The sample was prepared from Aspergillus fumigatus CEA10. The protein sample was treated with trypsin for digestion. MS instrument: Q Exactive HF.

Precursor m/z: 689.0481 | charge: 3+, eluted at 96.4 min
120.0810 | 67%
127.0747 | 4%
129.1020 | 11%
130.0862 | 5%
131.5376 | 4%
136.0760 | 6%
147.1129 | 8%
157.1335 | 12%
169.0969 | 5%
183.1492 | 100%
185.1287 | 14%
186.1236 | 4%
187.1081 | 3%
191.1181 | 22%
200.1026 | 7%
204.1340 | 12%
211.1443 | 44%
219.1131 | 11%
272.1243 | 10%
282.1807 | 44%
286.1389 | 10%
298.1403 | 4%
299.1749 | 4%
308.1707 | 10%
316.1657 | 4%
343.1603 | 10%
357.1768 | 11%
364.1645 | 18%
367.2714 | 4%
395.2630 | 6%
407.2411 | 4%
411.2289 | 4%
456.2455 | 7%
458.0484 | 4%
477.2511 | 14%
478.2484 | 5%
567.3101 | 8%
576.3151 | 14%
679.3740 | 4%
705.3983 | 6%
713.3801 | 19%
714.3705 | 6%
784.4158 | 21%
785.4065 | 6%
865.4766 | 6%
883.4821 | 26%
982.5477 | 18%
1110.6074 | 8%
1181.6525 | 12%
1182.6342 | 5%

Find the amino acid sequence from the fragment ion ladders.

In neutral form, the 3+ precursor at m/z 689.0481 has a mass of 2064.122 Da.

Beginning at water plus a proton (19.018), read the y ions from the C-terminus:
y1 147.1129: +128.0951 = K
y2 204.1340: +57.0211 = G
y3 364.1645: +160.0305 = C(+57.02)
y4 477.2511: +113.0866 = L/I
y5 576.3151: +99.0640 = V
y6 713.3801: +137.0650 = H
y7 784.4158: +71.0357 = A
y8 883.4821: +99.0663 = V
y9 982.5477: +99.0656 = V
y10 1110.6074: +128.0597 = Q
y11 1181.6525: +71.0451 = A
Remaining mass between the last y ion and MH+: 883.48 = a stretch of undetermined residues

Stepping through the b ions from the N-terminus, beginning from a proton (1.007):
b2 219.1131: +218.1058 = maybe A + F; order not shown
b3 316.1657: +97.0526 = P
b(n) 785.4065: +469.2408 = a stretch of undetermined residues
b(n) 1182.6342: +397.2277 = a stretch of undetermined residues

The complement of y 1181.6525 lies 99.08 from b 785.4065: V

Together the steps give [218.1058 Da]P[469.2408 Da]VAQVVAHVLC[Carbamidomethyl]GK, with each open stretch written as its mass. L = Leu or Ile.

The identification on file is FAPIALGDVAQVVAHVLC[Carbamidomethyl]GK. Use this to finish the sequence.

- FA: calculated 218.106, observed 218.1058
- IALGD: calculated 469.254, observed 469.2408
Total: 2064.119 Da calculated, 2064.122 Da from the precursor.

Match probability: 99%
Interpreted peaks:
- 120.08: Imm-F
- 129.10: y1-H2O
- 130.09: y1-NH3
- 147.11: y1
- 157.13: internal IA-CO
- 169.10: internal AP
- 183.15: internal PI-CO
- 185.13: internal IA
- 186.12: y2-H2O
- 187.11: y2-NH3
- 191.12: a2
- 200.10: internal AQ
- 204.13: y2
- 211.14: internal PI
- 219.11: b2
- 272.12: internal GDV
- 282.18: internal API
- 286.14: internal LGD
- 308.17: internal VAH
- 316.17: b3
- 343.16: internal GDVA
- 357.18: internal ALGD
- 364.16: y3
- 395.26: internal PIAL
- 407.24: internal VVAH
- 477.25: y4
- 567.31: internal PIALGD
- 576.32: y5
- 713.38: y6
- 784.42: y7
- 785.41: b8
- 883.48: y8
- 982.55: y9
- 1110.61: y10
- 1181.65: y11
- 1182.63: b12